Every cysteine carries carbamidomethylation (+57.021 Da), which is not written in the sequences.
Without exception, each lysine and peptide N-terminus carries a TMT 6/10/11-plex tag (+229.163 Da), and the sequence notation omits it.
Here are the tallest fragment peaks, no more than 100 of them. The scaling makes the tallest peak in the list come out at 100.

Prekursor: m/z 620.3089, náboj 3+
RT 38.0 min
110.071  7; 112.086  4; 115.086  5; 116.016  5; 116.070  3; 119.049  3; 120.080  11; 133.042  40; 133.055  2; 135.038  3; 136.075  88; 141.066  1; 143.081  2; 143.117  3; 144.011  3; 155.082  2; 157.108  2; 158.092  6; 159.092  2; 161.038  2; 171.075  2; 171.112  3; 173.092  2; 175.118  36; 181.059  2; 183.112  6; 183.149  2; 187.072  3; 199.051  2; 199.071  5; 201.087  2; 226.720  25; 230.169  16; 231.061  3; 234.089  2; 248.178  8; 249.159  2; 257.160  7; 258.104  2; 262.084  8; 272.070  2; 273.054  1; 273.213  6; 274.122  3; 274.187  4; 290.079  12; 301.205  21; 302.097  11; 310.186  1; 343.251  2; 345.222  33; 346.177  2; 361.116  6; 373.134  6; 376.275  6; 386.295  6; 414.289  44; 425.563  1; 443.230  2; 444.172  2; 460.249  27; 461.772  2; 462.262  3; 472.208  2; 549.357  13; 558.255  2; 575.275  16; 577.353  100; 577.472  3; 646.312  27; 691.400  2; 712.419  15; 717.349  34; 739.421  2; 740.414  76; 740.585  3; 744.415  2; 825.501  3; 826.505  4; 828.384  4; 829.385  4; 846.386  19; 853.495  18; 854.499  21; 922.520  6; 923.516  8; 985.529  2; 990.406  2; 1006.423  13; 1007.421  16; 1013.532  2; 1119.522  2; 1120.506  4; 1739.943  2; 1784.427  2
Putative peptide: ALYYLCEAADDAVR
Confidence in the match: very strong
Modifications: only the fixed ones
Formula: C79[13C]4H128N19[15N]O26S
Monoisotopic mass: 1857.9134 Da
Mass error: -4.6 ppm
Intensity explained: 80%
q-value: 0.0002
Precursor neutral mass: 1857.905 Da
Ion assignments:
| m/z | ion |
|---|---|
| 112.086 | imm. R-NH3 |
| 115.086 | AA-CO internal |
| 133.042 | imm. C(cam) |
| 136.075 | imm. Y |
| 143.081 | AA internal |
| 143.117 | AV-CO internal |
| 157.108 | y(1)-H2O |
| 158.092 | y(1)-NH3 |
| 171.112 | AV internal |
| 173.092 | EA-CO internal |
| 175.118 | y(1) |
| 187.072 | AD internal |
| 201.087 | EA internal |
| 230.169 | tag ion |
| 231.061 | DD internal |
| 257.160 | y(2)-NH3 |
| 258.104 | AAD internal |
| 262.084 | CE-CO internal |
| 272.070 | CE-H2O internal |
| 273.213 | a(1) |
| 274.122 | LC internal |
| 274.187 | y(2) |
| 290.079 | CE internal |
| 301.205 | b(1) |
| 302.097 | ADD internal |
| 345.222 | y(3) |
| 361.116 | CEA internal |
| 373.134 | AADD internal |
| 386.295 | a(2) |
| 414.289 | b(2) |
| 460.249 | y(4) |
| 549.357 | a(3) |
| 575.275 | y(5) |
| 577.353 | b(3) |
| 646.312 | y(6) |
| 712.419 | a(4) |
| 717.349 | y(7) |
| 740.414 | b(4) |
| 825.501 | a(5) |
| 828.384 | y(8)-H2O |
| 829.385 | y(8)-H2O M+1 |
| 846.386 | y(8) |
| 853.495 | b(5) |
| 985.529 | a(6) |
| 1006.423 | y(9) |
| 1007.421 | y(9) M+1 |
| 1013.532 | b(6) |

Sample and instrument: Organism(s): Arabidopsis thaliana. The sample: material: whole seedlings. Digestion protease: trypsin. Fragment spectra were generated by HCD and measured on Q Exactive.